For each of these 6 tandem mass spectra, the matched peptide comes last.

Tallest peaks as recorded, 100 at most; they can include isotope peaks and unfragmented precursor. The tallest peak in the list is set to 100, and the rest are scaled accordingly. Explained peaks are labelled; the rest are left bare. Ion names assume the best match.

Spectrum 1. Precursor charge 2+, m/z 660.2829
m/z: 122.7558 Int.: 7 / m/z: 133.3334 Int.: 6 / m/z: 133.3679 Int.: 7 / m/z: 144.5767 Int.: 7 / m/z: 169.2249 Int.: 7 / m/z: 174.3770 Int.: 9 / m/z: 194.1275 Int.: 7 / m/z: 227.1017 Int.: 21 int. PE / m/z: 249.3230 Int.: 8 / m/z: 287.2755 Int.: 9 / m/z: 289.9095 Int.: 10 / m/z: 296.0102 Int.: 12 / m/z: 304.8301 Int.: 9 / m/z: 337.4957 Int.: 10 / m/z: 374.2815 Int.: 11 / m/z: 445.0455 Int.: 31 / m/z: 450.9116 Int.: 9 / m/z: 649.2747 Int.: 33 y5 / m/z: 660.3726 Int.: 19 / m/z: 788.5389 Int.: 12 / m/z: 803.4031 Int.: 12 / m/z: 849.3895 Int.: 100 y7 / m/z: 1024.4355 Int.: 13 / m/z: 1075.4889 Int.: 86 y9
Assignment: EDPESITDEER 90%
Molecular formula: C52H82N14O26
Observed mass: 1318.551 Da
Order taken from the database: E1-D2, P3-E4, S5-I6, T7-R11

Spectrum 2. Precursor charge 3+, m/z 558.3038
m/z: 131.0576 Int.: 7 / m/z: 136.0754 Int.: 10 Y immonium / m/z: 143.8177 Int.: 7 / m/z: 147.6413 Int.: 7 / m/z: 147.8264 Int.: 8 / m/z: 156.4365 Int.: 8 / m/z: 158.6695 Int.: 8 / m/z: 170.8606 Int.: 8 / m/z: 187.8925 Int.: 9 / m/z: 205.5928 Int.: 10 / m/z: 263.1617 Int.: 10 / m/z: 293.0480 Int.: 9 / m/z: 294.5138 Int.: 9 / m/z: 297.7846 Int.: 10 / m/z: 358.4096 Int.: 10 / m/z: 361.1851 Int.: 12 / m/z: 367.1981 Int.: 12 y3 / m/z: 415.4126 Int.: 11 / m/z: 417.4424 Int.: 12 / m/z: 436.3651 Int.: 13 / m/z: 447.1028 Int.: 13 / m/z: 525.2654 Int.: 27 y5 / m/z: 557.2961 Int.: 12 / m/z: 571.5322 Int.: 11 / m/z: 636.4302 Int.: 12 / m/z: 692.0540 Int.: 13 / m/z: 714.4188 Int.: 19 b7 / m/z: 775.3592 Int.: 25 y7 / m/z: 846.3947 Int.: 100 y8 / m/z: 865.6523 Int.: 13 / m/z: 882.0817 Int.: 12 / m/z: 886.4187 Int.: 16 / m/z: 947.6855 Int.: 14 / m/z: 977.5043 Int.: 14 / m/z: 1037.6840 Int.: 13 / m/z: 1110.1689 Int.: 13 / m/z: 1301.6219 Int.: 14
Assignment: GPAYIIVLASYSAYGK 90%
Molecular formula: C80H121N17O22
Observed mass: 1671.890 Da
Order taken from the database: G1-V7, S10-Y11, S12-A13, Y14-K16

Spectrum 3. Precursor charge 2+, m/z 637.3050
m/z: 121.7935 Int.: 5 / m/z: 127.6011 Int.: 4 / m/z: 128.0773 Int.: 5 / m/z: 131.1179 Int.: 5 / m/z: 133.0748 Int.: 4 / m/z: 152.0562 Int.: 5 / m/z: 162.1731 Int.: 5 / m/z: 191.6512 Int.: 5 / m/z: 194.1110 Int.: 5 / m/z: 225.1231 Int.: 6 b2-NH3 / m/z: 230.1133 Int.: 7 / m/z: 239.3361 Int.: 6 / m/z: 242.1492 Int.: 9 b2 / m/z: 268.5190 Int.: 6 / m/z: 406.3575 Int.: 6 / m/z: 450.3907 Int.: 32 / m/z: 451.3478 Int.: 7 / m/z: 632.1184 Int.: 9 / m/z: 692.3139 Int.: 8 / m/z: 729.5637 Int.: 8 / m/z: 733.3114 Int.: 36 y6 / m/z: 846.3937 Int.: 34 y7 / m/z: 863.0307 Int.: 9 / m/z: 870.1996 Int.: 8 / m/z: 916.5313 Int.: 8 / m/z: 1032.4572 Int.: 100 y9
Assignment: LQDAIDENEAR 90%
Molecular formula: C51H84N16O22
Observed mass: 1272.595 Da
Order taken from the database: L1-Q2, D3-A4, D6-R11

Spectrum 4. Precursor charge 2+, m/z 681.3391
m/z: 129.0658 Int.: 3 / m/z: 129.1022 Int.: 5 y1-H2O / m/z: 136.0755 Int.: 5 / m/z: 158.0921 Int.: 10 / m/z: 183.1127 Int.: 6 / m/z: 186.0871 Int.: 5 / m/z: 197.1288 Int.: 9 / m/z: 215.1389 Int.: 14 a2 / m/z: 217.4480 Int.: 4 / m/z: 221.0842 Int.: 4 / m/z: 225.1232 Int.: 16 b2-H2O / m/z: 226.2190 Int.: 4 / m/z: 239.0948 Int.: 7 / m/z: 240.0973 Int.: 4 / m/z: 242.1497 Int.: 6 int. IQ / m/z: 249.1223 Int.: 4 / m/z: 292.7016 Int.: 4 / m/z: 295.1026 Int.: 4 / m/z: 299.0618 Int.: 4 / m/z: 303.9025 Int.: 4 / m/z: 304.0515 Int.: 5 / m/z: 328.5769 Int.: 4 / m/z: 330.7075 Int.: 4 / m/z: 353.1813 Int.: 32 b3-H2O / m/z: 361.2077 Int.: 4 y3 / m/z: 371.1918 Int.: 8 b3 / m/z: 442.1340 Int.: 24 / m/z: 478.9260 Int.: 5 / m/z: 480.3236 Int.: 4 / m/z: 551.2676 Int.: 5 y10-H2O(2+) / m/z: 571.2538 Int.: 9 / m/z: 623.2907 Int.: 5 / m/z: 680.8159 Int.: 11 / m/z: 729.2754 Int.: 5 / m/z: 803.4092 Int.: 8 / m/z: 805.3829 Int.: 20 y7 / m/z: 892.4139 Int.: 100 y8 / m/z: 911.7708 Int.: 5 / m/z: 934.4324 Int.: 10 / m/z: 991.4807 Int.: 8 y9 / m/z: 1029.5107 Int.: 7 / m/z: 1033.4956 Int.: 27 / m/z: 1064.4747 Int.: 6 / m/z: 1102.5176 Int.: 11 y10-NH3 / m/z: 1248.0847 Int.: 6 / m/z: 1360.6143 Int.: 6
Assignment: EIQVSGNSWDVK 90%
Molecular formula: C59H92N16O21
Observed mass: 1360.664 Da
Order taken from the database: E1-Q3, G6-W9, D10-K12

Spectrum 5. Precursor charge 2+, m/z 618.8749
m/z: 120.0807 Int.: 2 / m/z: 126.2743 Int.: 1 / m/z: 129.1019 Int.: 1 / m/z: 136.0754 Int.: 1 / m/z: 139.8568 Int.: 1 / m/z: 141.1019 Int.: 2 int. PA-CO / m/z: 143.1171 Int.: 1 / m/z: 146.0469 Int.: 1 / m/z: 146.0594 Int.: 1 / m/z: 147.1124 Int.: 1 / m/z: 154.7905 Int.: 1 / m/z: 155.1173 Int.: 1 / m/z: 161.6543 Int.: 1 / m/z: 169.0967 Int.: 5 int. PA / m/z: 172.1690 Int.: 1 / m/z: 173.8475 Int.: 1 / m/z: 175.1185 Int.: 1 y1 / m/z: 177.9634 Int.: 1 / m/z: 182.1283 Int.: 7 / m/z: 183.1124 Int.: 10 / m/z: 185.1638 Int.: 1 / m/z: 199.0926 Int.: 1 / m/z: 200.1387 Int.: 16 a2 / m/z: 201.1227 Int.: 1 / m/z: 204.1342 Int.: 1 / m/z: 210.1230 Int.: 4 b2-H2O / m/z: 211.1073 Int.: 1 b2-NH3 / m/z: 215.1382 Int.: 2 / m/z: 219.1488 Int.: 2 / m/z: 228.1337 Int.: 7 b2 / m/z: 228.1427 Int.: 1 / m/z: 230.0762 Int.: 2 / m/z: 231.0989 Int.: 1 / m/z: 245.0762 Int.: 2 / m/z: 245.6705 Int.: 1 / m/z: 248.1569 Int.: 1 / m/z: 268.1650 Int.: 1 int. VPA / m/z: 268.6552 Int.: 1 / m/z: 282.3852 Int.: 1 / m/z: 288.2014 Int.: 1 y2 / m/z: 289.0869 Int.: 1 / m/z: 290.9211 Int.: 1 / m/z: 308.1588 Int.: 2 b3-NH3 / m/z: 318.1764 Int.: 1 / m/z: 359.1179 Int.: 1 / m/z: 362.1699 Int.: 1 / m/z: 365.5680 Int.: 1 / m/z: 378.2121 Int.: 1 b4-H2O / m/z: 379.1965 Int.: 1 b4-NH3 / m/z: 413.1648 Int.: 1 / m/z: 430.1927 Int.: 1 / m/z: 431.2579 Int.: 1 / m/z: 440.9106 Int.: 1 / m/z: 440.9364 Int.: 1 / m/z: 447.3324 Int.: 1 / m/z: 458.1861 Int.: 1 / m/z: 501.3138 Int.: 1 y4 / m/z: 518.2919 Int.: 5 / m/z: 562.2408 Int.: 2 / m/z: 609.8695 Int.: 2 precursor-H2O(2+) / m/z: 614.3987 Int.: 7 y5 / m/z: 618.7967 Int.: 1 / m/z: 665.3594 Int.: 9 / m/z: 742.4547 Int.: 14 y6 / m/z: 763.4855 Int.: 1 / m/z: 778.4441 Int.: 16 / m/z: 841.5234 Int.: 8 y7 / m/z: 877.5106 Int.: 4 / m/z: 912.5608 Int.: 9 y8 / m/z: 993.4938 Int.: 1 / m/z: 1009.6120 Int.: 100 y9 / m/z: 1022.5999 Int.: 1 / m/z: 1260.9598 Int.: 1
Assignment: QVPAVQLNVIR 99%
Molecular formula: C55H97N17O15
Observed mass: 1235.735 Da
Order taken from the database: Q1-V2, N8-V9

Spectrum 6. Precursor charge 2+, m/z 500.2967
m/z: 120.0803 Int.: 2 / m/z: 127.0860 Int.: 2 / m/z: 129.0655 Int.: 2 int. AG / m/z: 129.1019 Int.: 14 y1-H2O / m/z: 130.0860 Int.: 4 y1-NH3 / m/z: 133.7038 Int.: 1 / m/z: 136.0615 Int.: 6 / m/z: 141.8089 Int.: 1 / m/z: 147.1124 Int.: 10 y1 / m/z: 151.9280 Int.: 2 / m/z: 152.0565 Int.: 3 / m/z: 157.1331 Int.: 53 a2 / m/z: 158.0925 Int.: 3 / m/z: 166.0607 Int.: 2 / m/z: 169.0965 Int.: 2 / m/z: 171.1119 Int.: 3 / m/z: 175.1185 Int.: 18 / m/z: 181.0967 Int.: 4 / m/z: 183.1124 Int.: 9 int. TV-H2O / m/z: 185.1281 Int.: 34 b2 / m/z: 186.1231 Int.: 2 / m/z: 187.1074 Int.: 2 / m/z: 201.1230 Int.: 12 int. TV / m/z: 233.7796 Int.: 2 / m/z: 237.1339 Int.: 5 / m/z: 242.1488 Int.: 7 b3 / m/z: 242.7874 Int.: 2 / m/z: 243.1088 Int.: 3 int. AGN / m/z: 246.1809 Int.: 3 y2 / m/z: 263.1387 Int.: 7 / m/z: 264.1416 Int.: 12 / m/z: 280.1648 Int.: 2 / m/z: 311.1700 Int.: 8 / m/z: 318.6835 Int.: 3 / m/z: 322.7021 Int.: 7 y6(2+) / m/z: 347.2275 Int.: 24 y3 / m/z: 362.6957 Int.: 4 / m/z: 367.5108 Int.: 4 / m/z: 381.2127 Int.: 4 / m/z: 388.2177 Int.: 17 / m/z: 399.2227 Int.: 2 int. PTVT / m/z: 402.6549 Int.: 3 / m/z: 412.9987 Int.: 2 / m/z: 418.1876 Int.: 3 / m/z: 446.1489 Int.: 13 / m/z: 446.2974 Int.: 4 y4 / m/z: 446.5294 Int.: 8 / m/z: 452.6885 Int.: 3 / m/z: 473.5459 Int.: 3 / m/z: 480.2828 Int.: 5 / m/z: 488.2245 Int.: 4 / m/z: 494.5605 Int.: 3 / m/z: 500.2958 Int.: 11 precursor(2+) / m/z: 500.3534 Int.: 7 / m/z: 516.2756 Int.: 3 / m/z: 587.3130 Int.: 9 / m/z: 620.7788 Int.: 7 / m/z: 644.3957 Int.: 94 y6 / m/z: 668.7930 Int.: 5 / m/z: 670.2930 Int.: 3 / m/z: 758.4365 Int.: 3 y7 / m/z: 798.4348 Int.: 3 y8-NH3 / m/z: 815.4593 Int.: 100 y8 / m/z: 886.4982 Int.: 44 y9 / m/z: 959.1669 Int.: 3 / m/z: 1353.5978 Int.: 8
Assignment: LAGNPTVTVK 99%
Molecular formula: C44H78N12O14
Observed mass: 998.579 Da
Order taken from the database: P5-T6

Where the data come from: Sample source (organism): Arabidopsis thaliana. For digestion, trypsin was used. Recorded on Q Exactive. Note that fragments of known charge are reported as if singly charged.